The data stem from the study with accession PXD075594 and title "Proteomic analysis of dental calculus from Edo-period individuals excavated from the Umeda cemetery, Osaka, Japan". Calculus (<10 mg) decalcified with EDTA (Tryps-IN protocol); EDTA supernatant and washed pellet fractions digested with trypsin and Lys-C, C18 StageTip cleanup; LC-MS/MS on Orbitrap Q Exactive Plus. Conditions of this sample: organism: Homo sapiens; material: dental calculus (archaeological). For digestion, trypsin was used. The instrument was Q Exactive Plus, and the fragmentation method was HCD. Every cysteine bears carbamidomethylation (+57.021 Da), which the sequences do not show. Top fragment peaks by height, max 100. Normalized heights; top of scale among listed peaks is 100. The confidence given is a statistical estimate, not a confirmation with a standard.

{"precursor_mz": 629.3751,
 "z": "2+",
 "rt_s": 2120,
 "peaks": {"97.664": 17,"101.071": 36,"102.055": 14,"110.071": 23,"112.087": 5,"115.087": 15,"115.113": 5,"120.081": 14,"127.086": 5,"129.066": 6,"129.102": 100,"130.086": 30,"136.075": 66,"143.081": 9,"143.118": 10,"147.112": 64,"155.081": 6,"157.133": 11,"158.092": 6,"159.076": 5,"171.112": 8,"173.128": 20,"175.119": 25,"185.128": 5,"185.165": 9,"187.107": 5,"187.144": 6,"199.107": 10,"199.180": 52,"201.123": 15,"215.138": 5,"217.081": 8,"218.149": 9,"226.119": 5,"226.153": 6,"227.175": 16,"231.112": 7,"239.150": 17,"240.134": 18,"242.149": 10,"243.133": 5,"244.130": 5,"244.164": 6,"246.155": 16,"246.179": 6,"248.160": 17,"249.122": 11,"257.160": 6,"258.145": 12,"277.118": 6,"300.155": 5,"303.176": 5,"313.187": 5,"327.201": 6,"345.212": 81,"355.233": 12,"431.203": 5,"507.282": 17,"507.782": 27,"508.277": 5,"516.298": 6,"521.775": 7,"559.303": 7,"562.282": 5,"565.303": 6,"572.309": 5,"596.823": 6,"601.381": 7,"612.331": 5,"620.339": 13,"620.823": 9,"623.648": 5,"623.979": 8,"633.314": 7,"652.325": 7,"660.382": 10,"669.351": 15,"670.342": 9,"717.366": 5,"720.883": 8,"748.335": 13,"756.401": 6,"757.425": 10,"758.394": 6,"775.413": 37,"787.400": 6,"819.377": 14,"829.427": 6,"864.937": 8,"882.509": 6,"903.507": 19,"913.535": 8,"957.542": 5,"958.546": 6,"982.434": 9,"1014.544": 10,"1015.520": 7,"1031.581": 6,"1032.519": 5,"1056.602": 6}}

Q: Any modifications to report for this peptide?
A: Yes. What should be reported: deamidation on N5.

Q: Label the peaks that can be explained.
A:
ion	m/z
y(1)	147.11
y(2)	248.16
y(3)	345.21
y(6)	660.38
y(7)	775.41
y(8)	903.51
y(9)	1031.58
y(9)(2+)	516.30
b(2)	227.18
b(3)	355.23
b(8)	913.54
y(1)-H2O	129.10
y(1)-NH3	130.09
y(3)-H2O	327.20
y(7)-NH3	758.39
y(9)-NH3	1014.54
y(9)-H2O(2+)	507.28
y(9)-NH3(2+)	507.78
a(2)	199.18
imm. Q	101.07

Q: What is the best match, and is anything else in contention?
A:
#1 LIQKN[Deamidated]TTIPTK - highly likely, 95%

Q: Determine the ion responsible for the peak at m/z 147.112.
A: That peak, m/z 147.112, is y(1): the last residue (K), charge 1+.

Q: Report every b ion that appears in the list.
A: b2, b3 and b8.

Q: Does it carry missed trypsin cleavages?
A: After K4; 1 in total.

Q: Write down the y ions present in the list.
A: y1, y2, y3, y6, y7, y8 and y9.